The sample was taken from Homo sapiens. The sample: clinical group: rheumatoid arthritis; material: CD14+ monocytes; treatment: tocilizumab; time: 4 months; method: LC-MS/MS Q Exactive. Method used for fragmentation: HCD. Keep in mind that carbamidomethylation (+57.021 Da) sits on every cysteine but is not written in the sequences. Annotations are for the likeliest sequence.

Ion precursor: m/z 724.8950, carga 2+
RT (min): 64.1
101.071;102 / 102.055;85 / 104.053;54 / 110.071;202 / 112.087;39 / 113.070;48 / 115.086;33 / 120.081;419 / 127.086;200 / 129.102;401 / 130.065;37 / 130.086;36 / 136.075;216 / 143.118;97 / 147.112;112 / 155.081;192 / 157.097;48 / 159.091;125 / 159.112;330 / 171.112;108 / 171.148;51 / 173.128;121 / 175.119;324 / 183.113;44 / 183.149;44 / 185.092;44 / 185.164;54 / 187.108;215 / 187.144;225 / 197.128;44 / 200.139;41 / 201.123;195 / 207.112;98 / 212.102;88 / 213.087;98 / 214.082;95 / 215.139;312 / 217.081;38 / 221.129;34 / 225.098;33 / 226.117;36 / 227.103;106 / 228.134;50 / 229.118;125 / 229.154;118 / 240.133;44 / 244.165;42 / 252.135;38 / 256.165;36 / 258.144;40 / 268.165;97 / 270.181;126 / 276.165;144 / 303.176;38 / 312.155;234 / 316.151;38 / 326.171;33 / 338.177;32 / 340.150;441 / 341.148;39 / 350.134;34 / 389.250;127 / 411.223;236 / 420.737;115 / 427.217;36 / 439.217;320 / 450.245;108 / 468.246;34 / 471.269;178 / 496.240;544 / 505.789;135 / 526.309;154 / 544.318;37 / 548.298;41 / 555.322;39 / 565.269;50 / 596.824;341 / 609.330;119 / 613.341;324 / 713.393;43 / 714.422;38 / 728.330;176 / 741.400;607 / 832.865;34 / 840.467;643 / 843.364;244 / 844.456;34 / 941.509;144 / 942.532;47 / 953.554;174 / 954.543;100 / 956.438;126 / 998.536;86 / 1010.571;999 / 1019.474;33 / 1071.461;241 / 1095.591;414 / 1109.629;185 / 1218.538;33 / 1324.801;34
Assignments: 175.119 [y1 +R], 276.165 [y2 +T], 389.250 [y3 +L], 526.309 [y4 +H], 613.341 [y5 +S], 741.400 [y6 +Q], 840.467 [y7 +V], 420.737 [y7++], 953.554 [y8 +L], 1010.571 [y9 +G], 505.789 [y9++], 555.322 [y10++ +V], 340.150 [b3 +(-17.03)-QEV], 439.217 [b4 +V], 496.240 [b5 +G], 213.087 [a2], 312.155 [a3], 411.223 [a4], 468.246 [a5], 129.102 [internal-VG-CO], 143.118 [internal-GL-CO], 157.097 [internal-VG], 171.112 [internal-GL], 187.144 [internal-LT-CO], 197.128 [internal-LT-H2O], 200.139 [internal-VQ-CO], 201.123 [internal-EV-CO], 215.139 [internal-LT], 225.098 [internal-SH], 228.134 [internal-VQ], 229.118 [internal-EV], 256.165 [internal-VVG], 270.181 [internal-VGL], 101.071 [imm(Q)], 102.055 [imm(E)], 110.071 [imm(H)], 112.087 [imm(R-NH3)]
Candidate peptides:
1. (-17.03)-QEVVGLVQSHLTR (very high, 99%)
Monoisotopic mass: 1447.7783 Da
Intensity explained: 56%
Bond coverage: 10 of 12
Protein's organism: Homo sapiens
Measured neutral mass: 1447.775 Da
Order not fixed by the main ion series: Q1-V3